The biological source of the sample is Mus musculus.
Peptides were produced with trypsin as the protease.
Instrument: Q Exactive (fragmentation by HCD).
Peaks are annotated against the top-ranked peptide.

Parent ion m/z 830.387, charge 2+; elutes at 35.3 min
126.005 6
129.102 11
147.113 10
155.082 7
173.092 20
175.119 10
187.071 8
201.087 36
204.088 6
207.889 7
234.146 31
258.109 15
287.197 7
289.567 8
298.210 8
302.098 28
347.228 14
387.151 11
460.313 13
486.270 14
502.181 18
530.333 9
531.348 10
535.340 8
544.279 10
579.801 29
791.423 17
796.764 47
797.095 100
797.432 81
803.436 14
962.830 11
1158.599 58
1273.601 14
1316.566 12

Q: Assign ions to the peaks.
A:
y1 +K	147.11
y2 +S	234.15
y3 +I	347.23
y4 +L	460.31
y5 +A	531.35
y11	1158.60
y11++	579.80
b2 +AE	201.09
b3 +G	258.11
b4 +E	387.15
b5 +D	502.18
y1-H2O	129.10
a2	173.09
internal-GED	302.10

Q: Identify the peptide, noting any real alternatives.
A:
1. AEGEDPGC[+57.0215]ANQALISK [high, 99%]

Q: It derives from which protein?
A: Rho GTPase-activating protein 23 (Arhgap23, Q69ZH9), residues 805 to 820.

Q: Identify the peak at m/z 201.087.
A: That's b2 at m/z 201.087, in other words the first 2 residues (AE), charge 1+.

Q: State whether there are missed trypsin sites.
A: It has none.